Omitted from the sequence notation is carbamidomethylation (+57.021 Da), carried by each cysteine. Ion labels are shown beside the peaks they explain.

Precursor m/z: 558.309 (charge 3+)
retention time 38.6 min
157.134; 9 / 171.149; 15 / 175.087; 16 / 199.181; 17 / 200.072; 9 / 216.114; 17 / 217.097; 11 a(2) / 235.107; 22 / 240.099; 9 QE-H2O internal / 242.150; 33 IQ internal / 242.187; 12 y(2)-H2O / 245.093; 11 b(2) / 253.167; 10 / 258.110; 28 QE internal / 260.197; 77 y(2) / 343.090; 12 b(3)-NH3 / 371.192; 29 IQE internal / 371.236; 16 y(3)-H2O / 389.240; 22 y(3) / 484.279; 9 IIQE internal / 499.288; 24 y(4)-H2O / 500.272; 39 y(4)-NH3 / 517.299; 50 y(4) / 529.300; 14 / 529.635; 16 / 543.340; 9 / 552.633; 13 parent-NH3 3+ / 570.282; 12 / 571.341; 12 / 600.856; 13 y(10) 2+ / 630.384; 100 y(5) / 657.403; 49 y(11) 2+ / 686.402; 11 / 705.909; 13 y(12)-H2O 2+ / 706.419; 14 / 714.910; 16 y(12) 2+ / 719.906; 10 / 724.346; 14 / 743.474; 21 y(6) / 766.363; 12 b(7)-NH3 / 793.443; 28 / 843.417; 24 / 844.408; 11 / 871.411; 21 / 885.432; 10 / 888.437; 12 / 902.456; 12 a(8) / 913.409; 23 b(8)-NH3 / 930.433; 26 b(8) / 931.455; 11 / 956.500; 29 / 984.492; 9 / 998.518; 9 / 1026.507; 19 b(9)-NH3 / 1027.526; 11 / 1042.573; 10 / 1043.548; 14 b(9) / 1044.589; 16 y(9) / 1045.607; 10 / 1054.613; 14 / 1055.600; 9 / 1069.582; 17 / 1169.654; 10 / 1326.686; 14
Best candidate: N[Ammonia-loss]FDLRPGFIIQELK
How sure: 0.75
Other possibilities: another sequence or form [0.25]
Neutral mass: 1671.905 Da

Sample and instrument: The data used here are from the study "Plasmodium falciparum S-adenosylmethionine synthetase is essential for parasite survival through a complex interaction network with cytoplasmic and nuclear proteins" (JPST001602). Sample conditions: organism: Plasmodium falciparum; strain: NF54; extract: streptavidin pull-down of biotinylated proteins; method: nanoLC-MS/MS Orbitrap Exploris 480 DDA positive mode. Proteolysis: trypsin. The spectra were recorded with HCD fragmentation.